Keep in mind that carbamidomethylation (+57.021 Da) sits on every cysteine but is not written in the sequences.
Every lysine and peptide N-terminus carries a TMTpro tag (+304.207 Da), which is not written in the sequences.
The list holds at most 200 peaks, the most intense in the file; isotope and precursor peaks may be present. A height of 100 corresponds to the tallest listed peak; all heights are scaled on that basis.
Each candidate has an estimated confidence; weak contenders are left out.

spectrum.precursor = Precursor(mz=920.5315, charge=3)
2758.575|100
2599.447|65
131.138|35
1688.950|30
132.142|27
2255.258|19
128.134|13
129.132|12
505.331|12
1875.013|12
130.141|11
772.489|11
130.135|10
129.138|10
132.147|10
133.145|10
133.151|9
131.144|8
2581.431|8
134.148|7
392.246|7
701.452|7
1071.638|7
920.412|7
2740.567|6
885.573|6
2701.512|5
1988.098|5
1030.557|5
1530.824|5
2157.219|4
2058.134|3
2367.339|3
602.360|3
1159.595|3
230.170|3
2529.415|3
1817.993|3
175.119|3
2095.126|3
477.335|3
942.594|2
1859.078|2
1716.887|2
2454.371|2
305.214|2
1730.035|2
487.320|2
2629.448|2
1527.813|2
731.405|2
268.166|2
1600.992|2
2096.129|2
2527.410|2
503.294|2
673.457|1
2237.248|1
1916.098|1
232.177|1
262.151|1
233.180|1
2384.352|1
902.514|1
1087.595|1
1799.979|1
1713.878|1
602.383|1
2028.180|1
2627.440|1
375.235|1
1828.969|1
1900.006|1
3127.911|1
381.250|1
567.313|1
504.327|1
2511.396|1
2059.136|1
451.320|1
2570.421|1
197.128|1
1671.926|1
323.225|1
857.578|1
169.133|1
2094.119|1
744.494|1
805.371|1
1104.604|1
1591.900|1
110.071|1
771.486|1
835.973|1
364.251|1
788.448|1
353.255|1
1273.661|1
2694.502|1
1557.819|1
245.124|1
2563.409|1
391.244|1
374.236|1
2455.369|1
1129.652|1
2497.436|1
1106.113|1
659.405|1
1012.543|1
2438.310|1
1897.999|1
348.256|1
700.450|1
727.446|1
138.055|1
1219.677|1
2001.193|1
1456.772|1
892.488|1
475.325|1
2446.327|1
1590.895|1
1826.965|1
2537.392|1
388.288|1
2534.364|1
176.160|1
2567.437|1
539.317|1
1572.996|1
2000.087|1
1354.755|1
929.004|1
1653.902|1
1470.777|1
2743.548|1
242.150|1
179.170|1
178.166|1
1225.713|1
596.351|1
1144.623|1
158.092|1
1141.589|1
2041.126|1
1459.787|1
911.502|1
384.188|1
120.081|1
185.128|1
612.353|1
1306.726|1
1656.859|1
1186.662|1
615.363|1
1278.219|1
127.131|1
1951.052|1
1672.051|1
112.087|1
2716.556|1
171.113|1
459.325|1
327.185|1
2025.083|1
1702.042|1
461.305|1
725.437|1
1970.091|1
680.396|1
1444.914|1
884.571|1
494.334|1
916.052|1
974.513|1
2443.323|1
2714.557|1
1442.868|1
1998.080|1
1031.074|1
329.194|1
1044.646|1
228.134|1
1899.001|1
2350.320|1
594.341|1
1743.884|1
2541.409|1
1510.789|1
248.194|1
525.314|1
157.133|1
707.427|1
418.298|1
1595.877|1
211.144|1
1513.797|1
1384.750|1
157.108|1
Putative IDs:
1) SLPVAIGEPKEEGLEVQISR - confident, 99%
PTMs: only the fixed ones; Precursor mass error: +0.0 ppm; Backbone bonds with an ion: 19 of 19; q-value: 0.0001; Source protein: N-terminal EF-hand calcium-binding protein 2 (Necab2, F1LQY6); Taxon: Rattus norvegicus; Observed mass: 2758.573 Da
Interpreted peaks: 112.087 [imm R-NH3], 127.131 [tag reporter], 128.134 [tag reporter], 129.132 [tag reporter], 129.138 [tag reporter], 130.135 [tag reporter], 130.141 [tag reporter], 131.138 [tag reporter], 131.144 [tag reporter], 132.142 [tag reporter], 132.147 [tag reporter], 133.145 [tag reporter], 133.151 [tag reporter], 134.148 [tag reporter], 157.108 [y1-H2O], 157.133 [int(AI-CO)], 158.092 [y1-NH3], 169.133 [int(PV-CO)], 171.113 [int(VA)], 175.119 [y1], 185.128 [int(AI)], 197.128 [int(PV)], 211.144 [int(LP)], 228.134 [int(VQ)], 242.150 [int(QI)], 245.124 [y2-NH3], 262.151 [y2], 268.166 [int(PVA)], 305.214 [cleaved tag], 364.251 [a1], 375.235 [y3], 381.250 [int(LPVA)], 392.246 [b1], 477.335 [a2], 487.320 [b2-H2O], 503.294 [y4], 505.331 [b2], 567.313 [int(PVAIGE)], 602.360 [y5], 602.383 [b3], 659.405 [int(EPK)], 673.457 [a4], 701.452 [b4], 731.405 [y6], 744.494 [a5], 772.489 [b5], 788.448 [int(EPKE)], 835.973 [y12-H2O++], 857.578 [a6], 885.573 [b6], 929.004 [y14-H2O++], 942.594 [b7], 1012.543 [y9-H2O], 1030.557 [y9], 1071.638 [b8], 1141.589 [y10-H2O], 1159.595 [y10], 1572.996 [a10], 1591.900 [y11], 1600.992 [b10], 1671.926 [y12-NH3], 1688.950 [y12], 1702.042 [a11], 1730.035 [b11], 1799.979 [y13-H2O], 1817.993 [y13], 1859.078 [b12], 1875.013 [y14], 1916.098 [b13], 1970.091 [y15-H2O], 1988.098 [y15], 2041.126 [y16-H2O], 2237.248 [y18-H2O], 2255.258 [y18], 2350.320 [y19-H2O], 2367.339 [b17-H2O], 2567.437 [b19-H2O]

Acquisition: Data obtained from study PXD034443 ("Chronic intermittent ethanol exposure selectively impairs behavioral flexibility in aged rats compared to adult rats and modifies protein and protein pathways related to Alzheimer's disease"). The specimen is from Rattus norvegicus. Young adult (8 weeks) and aged (70 weeks) rats received ethanol or water by gavage every other day ten times, then were tested for spatial memory and behavioral flexibility. Hippocampal proteomes and phosphoproteomes were compared between ethanol- and water-treated rats within each age group using TMTpro multiplexing, with one plex per age group fractionated into many runs. Sample details: material: hippocampus; time: aged (70 weeks old at start); tmt mix: ethanol gavage and water gavage rats; fraction: 3. Proteolysis: trypsin. MS/MS acquired on Q Exactive HF.